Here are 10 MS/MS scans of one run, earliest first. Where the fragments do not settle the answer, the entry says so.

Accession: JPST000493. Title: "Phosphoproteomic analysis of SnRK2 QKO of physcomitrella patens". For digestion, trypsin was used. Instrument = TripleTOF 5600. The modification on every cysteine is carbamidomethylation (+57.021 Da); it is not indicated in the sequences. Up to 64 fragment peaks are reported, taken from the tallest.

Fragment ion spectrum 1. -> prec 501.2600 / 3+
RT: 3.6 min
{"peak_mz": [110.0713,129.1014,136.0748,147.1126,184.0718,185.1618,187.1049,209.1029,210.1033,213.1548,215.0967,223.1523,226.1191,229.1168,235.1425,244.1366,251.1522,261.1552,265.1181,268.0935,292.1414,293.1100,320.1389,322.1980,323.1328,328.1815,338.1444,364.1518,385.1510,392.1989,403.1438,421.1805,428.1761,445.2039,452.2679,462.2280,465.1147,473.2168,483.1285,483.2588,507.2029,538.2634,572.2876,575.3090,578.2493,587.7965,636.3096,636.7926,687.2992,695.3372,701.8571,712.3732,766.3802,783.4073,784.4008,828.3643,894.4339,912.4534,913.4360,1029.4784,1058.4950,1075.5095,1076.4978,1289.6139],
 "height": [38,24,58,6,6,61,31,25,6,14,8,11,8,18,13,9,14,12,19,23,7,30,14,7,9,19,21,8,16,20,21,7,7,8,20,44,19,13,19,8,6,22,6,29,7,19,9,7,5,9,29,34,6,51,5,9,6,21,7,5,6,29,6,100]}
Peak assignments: y1 +K = 147.11, y2 +N = 261.16, y4 +SN = 462.23, y5 +L = 575.31, y6 +H = 712.37, y7 +A = 783.41, y8 +E = 912.45, y9 +Y = 1075.51, y9^2 = 538.26, y10^2 +V = 587.80, y10^3 = 392.20, y11 +D = 1289.61, y12^2 +L = 701.86, b3 +VLD = 328.18, y1-H2O = 129.10, y4-NH3 = 445.20, y6-NH3 = 695.34, y7-NH3 = 766.38, y8-H2O = 894.43, y9-NH3 = 1058.50, y11-H2O^2 = 636.31, y11-NH3^2 = 636.79, a2 = 185.16, internal-AH = 209.10, internal-LD = 229.12, internal-HL = 251.15, internal-EAH = 338.14, internal-YEA = 364.15, H immonium = 110.07, Y immonium = 136.07
Sequence: VLDVYEAHLSNNK (99%)
Residues whose order the peaks leave open: S10-N11

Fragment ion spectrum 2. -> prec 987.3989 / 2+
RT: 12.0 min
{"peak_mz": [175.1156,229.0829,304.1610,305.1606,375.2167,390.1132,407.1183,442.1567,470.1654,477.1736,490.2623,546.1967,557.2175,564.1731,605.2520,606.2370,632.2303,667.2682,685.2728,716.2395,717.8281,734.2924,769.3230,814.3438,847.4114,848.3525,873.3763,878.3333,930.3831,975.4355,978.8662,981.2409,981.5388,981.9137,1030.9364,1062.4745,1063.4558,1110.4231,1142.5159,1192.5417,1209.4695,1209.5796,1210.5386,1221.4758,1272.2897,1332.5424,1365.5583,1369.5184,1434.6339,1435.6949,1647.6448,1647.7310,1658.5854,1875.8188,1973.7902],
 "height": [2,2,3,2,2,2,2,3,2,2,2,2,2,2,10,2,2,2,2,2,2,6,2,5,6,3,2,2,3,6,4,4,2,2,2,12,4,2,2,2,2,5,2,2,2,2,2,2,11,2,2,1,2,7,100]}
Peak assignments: y1 +R = 175.12, y2 +E = 304.16, y5 +GDE = 605.25, y6 +E = 734.29, y8 +QI = 975.44, y9 +S = 1062.47, y12 +PQF = 1434.63, y12^2 = 717.83, y16^2 = 930.38, b12 = 1369.52, y15-H3PO4 = 1647.73, b7-H3PO4 = 667.27, b8-H3PO4 = 814.34, b11-H3PO4 = 1142.52, prec-NH3^2 = 978.87, prec = 1973.79
Sequence: NNSGS(+79.97)PQFSQIEGDEER (75%); NNS(+79.97)GSPQFSQIEGDEER (25%)
These differ only in where the modification sits.

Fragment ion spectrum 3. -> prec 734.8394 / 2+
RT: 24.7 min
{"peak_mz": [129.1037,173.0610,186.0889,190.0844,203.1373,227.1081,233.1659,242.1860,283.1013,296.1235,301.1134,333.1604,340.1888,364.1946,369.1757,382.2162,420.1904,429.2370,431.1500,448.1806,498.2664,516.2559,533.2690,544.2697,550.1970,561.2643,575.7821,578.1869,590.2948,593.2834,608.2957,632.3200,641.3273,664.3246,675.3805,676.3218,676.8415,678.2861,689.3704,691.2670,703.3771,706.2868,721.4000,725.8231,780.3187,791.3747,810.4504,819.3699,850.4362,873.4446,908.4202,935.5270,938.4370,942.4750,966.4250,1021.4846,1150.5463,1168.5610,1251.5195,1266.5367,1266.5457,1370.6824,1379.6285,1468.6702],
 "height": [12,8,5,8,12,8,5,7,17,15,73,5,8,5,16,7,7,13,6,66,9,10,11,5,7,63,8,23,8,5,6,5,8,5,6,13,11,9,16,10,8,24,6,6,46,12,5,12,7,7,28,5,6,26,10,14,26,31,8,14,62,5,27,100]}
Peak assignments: y2 +IA = 203.14, y4 +PE = 429.24, y7 +PSS(+79.97) = 780.32, y8 +K = 908.42, y9 +I = 1021.48, y10 +F = 1168.56, b3 +DGQ = 301.11, b4 +F = 448.18, b5 +I = 561.26, b6 +K = 689.37, b8 +PS = 873.44, b11 +S(+79.97)PE = 1266.54, b12 +I = 1379.63, y8-H3PO4 = 810.45, y10-H2O = 1150.55, y10-H2O^2 = 575.78, b3-H2O = 283.10, b4-NH3 = 431.15, b9-H3PO4 = 942.48, b12-H3PO4^2 = 641.33, a5 = 533.27, prec-H2O^2 = 725.82, prec = 1468.67, internal-GQ = 186.09, internal-IK = 242.19, internal-PSS(+79.97)PE = 578.19, internal-PSS(+79.97)PEI = 691.27
Sequence: DGQFIKPSS(+79.97)PEIA (98%)
Residues whose order the peaks leave open: D1-Q3, P7-S8, P10-E11

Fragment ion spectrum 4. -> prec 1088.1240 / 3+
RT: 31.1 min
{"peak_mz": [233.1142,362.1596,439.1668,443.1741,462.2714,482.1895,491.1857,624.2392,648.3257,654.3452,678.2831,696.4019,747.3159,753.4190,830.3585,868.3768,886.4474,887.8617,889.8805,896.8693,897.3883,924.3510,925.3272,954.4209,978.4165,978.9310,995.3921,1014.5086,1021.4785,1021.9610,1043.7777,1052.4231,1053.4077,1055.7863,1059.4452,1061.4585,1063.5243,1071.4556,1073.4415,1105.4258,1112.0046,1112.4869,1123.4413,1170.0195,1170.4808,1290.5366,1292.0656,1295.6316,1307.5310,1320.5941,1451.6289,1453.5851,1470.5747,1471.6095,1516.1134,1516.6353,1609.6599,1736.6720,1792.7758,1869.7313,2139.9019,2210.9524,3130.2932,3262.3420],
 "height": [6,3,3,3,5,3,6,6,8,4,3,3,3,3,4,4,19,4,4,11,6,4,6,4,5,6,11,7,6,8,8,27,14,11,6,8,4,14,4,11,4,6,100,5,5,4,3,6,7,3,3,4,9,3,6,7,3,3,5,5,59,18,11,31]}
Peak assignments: y2 +VD = 233.11, y3 +E = 362.16, y8 = 886.45, y10 +GA = 1014.51, y13 +PPS = 1295.63, y13^2 = 648.33, y17^2 = 868.38, y18 +G = 1792.78, y18^2 = 896.87, y19^2 +Y = 978.42, y21 +PS = 2139.90, y22 +A = 2210.95, y24^2 +GA = 1170.02, b3 +M(+15.99)YQ = 439.17, b6 +GGA = 624.24, b10 = 924.35, b12 +GA = 1052.42, b13 +A = 1123.44, b15 +PS = 1307.53, b16 +Y = 1470.57, y21-H3PO4^2 = 1021.48, y21-H2O^2 = 1061.46, b13-CH4SO = 1059.45, b13-H2O = 1105.43, b16-NH3 = 1453.59, b21-H3PO4 = 1869.73, prec = 3262.34
Sequence: M(+15.99)YQGGAGGGEGAAPSYGGTDS(+79.97)PPSGAGPKIEEVD (70%); M(+15.99)YQGGAGGGEGAAPSYGGT(+79.97)DSPPSGAGPKIEEVD (15%)
These differ only in where the modification sits.

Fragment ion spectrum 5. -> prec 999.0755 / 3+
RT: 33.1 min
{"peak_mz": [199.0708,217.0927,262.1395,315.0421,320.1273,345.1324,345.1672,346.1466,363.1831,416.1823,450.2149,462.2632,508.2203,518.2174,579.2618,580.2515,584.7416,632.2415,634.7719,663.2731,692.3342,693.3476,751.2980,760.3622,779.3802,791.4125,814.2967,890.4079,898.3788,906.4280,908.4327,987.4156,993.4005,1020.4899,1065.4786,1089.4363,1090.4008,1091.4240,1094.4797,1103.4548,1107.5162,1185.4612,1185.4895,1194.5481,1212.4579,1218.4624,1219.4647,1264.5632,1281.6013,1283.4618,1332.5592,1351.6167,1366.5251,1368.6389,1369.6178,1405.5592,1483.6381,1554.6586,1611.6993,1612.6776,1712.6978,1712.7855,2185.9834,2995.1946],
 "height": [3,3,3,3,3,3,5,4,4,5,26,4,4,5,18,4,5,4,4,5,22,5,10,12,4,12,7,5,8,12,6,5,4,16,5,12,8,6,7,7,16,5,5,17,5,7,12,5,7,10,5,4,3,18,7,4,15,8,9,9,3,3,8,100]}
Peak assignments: y2 +DK = 262.14, y3 +T = 363.18, y4 +S = 450.21, y5 +E = 579.26, y6 +L = 692.33, y7 +V = 791.41, y8 +D = 906.43, y9 +N = 1020.49, y10 +S = 1107.52, y11 +S = 1194.55, y12 +S = 1281.60, y13 +S = 1368.64, y14 +D = 1483.64, y15 +A = 1554.66, y16 +G = 1611.70, b2 +S(+79.97)M(+15.99) = 315.04, b11 = 1283.46, b15^2 = 814.30, y12-NH3 = 1264.56, y26-NH3^2 = 1332.56, b4-H3PO4 = 508.22, b7-H3PO4 = 751.30, b8-H3PO4 = 898.38, b11-H3PO4 = 1185.49, b11-CH4SO = 1219.46, b12-H2O = 1366.53, b22-H3PO4^2 = 1103.45, prec-NH3^3 = 993.40, prec = 2995.19
Sequence: S(+79.97)M(+15.99)KYDGAFDTATGADSSSSNDVLESTDK (98%)
Residues whose order the peaks leave open: S1-M2, K3-A11, D27-K28

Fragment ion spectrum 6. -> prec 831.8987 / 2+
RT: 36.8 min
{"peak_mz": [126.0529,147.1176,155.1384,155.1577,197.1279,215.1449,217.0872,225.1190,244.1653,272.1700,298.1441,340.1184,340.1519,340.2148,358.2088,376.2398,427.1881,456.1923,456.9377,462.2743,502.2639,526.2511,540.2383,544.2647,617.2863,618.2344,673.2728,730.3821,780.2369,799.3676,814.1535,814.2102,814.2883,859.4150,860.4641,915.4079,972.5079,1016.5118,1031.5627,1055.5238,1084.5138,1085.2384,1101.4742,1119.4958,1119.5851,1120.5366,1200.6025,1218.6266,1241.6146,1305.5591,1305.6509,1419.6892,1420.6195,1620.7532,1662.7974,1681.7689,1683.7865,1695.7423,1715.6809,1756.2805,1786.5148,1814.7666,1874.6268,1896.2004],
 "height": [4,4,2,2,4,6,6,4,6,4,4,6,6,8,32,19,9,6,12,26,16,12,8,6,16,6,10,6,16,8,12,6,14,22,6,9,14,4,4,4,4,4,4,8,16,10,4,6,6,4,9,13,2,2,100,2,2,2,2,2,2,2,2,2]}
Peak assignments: y3 +PNK = 358.21, y5 +GS = 502.26, y6 +D = 617.29, y7 +L = 730.38, y8 +E = 859.42, y9 +L = 972.51, y11 +VM(+15.99) = 1218.63, y12 +S = 1305.65, b5 = 544.26, y11-H2O = 1200.60, b2-H2O = 225.12, b3-H2O = 340.15, b4-H2O = 427.19, b5-H2O = 526.25, b6-H2O = 673.27, b8-H2O = 915.41, prec = 1662.80
Sequence: EIDSVM(+15.99)LELDGSPNK (99%)
Residues whose order the peaks leave open: E1-D3, G11-S12, P13-K15

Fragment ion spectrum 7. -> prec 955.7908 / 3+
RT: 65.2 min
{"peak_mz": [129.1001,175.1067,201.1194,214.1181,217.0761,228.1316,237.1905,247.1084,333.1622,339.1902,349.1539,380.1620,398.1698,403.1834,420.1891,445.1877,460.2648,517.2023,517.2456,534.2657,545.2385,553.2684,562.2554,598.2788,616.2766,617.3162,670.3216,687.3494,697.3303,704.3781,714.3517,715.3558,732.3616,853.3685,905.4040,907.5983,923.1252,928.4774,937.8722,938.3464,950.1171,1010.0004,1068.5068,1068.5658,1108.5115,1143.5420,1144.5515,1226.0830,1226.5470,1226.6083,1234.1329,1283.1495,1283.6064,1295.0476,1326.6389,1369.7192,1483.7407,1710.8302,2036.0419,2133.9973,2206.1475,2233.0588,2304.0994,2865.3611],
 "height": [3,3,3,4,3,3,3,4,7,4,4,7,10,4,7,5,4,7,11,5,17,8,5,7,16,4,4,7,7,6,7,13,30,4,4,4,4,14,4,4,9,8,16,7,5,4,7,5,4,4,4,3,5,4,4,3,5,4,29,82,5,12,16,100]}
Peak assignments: y8 = 928.48, y13 = 1369.72, y14 +N = 1483.74, y20 = 2134.00, y21 +V = 2233.06, y22 +A = 2304.10, y23^2 +F = 1226.08, y25^2 +SN = 1326.64, b3 +GGV = 214.12, b6 +SNF = 562.26, b8 +AV = 732.36, b12 = 1144.55, y1-H2O = 129.10, y17-H3PO4 = 1710.83, y20-H3PO4 = 2036.04, y21-NH3^2 = 1108.51, y22-H3PO4 = 2206.15, y22-H2O^2 = 1143.54, y24-H3PO4^2 = 1234.13, b5-NH3 = 398.17, b6-NH3 = 545.24, b7-NH3 = 616.28, b8-H2O = 714.35, a6 = 534.27, prec-H3PO4^3 = 923.13, prec-NH3^3 = 950.12, prec = 2865.36, internal-SNFA = 420.19
Sequence: GGVSNFAVPDLSGT(+79.97)NGQGAKPFSHAEIK (45%); GGVSNFAVPDLS(+79.97)GTNGQGAKPFSHAEIK (45%)
These differ only in where the modification sits.

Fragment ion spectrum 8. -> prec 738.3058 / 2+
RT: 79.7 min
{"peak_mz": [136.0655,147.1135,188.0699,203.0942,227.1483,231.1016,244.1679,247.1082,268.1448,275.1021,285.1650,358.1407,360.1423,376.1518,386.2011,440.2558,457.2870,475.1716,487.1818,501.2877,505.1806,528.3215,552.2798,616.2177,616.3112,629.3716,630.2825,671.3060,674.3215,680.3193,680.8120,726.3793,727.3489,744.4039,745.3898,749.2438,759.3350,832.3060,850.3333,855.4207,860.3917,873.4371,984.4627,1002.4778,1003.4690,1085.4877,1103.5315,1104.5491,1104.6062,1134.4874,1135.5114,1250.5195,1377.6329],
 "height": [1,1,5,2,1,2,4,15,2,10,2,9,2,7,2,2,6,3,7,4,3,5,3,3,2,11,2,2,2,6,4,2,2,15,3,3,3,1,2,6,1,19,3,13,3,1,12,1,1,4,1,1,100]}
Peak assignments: y1 +K = 147.11, y2 +P = 244.17, y4 +GR = 457.29, y5 +A = 528.32, y6 +T = 629.37, y7 +D = 744.40, y8 +E = 873.44, y9 +E = 1002.48, y10 +T = 1103.53, y10^2 = 552.28, y4-NH3 = 440.26, y7-H2O = 726.38, y8-H2O = 855.42, y9-H2O = 984.46, b2-H3PO4 = 275.10, b3-H3PO4 = 376.15, b10-H3PO4 = 1134.49, internal-AGR = 285.17, internal-TEE = 360.14
Sequence: (+42.01)-S(+79.97)YTEEDTAGRPK (99%)
Residues whose order the peaks leave open: S1-Y2, G9-R10

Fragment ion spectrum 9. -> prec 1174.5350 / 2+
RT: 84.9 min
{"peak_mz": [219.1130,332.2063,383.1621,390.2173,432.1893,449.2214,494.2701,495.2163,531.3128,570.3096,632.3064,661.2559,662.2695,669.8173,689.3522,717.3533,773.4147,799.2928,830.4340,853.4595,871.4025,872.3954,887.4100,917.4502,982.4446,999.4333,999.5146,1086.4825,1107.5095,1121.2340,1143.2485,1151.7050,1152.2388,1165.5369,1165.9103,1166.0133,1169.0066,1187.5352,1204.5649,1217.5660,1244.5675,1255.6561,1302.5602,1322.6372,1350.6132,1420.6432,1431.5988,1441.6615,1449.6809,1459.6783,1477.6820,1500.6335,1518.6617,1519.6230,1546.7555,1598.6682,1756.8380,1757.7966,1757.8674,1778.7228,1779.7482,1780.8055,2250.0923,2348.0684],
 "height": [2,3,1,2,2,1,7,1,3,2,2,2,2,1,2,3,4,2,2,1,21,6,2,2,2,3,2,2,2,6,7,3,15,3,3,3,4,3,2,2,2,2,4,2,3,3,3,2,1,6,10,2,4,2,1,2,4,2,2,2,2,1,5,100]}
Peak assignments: y4 = 494.27, y5 +S(+79.97) = 661.26, y7 +PL = 871.40, y9 +SQ = 1086.48, y10 +T = 1187.54, y11 +D = 1302.56, y12 +E = 1431.60, y13 +S = 1518.66, y15 +M(+15.99)L = 1778.72, b5 = 570.31, b6 +M(+15.99) = 717.35, b7 +L = 830.43, b8 +S = 917.45, b13 = 1477.68, y7-H3PO4 = 773.41, y8-NH3 = 982.44, y11-H3PO4 = 1204.56, y13-H3PO4 = 1420.64, y13-H2O = 1500.63, b11-H2O = 1244.57, b13-H2O = 1459.68, b16-H3PO4 = 1756.84, a6 = 689.35, a13 = 1449.68, prec-H2O^2 = 1165.54, prec-NH3^2 = 1166.01, prec = 2348.07
Sequence: LLDVEM(+15.99)LSEDTSQPLS(+79.97)PSYK (98%)
Residues whose order the peaks leave open: L1-E5, S12-Q13, P14-L15, P17-K20

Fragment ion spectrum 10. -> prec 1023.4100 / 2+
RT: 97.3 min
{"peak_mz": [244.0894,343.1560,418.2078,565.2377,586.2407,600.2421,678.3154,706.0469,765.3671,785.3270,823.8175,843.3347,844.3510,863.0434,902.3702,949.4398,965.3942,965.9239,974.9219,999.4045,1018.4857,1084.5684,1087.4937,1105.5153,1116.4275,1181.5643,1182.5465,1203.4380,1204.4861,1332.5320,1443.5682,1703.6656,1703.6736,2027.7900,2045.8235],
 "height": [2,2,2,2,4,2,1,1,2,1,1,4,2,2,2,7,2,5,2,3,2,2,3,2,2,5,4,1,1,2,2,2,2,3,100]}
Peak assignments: y3 +NER = 418.21, y4 +M(+15.99) = 565.24, y5 +L = 678.32, y6 +S = 765.37, y8 +PS = 949.44, y9 +S(+79.97) = 1116.43, y11 +ES = 1332.53, y14^2 +GEQ = 823.82, y15 +G = 1703.67, b2 +NE = 244.09, b3 +V = 343.16, b6 +GGE = 586.24, b8 +QE = 843.33, y10-H3PO4 = 1105.52, y12-NH3 = 1443.57, b10-H3PO4 = 999.40
Sequence: NEVGGEQESS(+79.97)PSSLM(+15.99)NER (95%)
Residues whose order the peaks leave open: N1-E2, G5-E6, P11-S12, N16-R18